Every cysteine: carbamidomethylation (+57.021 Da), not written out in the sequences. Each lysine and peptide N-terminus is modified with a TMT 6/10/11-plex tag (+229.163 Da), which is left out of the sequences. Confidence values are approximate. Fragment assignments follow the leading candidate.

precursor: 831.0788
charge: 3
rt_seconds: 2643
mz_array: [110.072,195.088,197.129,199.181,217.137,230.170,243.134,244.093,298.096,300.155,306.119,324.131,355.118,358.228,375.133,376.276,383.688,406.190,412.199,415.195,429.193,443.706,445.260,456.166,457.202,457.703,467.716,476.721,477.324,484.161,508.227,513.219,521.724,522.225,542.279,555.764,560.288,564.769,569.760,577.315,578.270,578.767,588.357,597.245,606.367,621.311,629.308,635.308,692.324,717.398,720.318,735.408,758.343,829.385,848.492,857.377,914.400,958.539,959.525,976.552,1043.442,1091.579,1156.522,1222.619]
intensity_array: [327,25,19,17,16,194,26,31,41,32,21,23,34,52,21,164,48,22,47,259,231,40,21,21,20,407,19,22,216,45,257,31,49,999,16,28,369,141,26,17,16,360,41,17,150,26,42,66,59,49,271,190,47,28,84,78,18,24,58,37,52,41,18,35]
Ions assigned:
376.276,y1
477.324,y2
606.367,y3
735.408,y4
848.492,y5
976.552,y6
1091.579,y7
1222.619,y8
358.228,b1
445.260,b2
560.288,b3
720.318,b4
857.377,b5
429.193,b5²⁺
914.400,b6
457.703,b6²⁺
1043.442,b7
522.225,b7²⁺
1156.522,b8
578.767,b8²⁺
635.308,b9²⁺
758.343,b11²⁺
588.357,y3-H2O
717.398,y4-H2O
958.539,y6-H2O
959.525,y6-NH3
542.279,b3-H2O
513.219,b7-H2O²⁺
569.760,b8-H2O²⁺
692.324,a4
829.385,a5
195.088,int(HG)
243.134,int(EI)
244.093,int(DQ)
298.096,int(CH)
300.155,int(GEI)
306.119,int(HGE-H2O)
324.131,int(HGE)
355.118,int(CHG)
375.133,int(MDQ)
484.161,int(CHGE)
110.072,imm H
230.170,tag ion
Best hit: QSDCHGEIIMDQLEETK
Probability correct: 99%
Modifications: only the fixed ones; Calculated monoisotopic mass: 2490.2136 Da; Backbone bonds with an ion: 16 of 16; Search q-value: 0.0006; Taxon: Mus musculus; Order not fixed by the main ion series: none

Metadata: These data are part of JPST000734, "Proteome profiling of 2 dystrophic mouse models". Sample source (organism): Mus musculus. Experimental condition: strain: C57BL/6 background; material: tibialis anterior muscle; health: mixed: healthy and Duchenne muscular dystrophy models; multiplexed genotypes: wild type, mdx, mdx52 (3 mice each); fraction: IEF fraction 27. The digesting enzyme was trypsin. These are HCD spectra acquired on Q Exactive.